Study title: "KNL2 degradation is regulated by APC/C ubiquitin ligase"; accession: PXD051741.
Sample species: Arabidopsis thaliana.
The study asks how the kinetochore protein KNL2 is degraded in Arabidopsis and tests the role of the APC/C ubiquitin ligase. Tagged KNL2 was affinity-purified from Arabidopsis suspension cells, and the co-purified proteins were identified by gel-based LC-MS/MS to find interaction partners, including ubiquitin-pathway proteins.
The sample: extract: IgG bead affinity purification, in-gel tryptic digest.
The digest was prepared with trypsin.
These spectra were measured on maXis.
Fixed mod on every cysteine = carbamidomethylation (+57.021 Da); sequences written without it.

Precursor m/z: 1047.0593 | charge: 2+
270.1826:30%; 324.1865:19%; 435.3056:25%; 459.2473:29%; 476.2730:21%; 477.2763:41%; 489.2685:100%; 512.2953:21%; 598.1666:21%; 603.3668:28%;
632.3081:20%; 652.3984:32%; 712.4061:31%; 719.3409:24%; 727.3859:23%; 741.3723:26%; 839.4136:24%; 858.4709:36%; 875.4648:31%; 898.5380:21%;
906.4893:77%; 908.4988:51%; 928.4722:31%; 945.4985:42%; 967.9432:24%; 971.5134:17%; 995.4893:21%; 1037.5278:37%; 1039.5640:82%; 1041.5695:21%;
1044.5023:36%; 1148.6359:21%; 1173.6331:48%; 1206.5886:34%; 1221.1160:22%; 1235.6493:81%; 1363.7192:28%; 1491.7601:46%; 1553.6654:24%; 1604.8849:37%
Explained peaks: 324.19: b3-H2O; 459.25: y4-NH3; 476.27: y4; 489.27: b4; 712.41: b6-H2O; 858.47: b7; 906.49: y8; 928.47: b8-NH3; 945.50: b8; 1041.57: b9-NH3; 1148.64: y10; 1235.65: y11; 1363.72: y12; 1491.76: y13; 1604.88: y14
Candidate: (ac)-LSVFLQQSLEGPIYDLTK (prob. 0.35)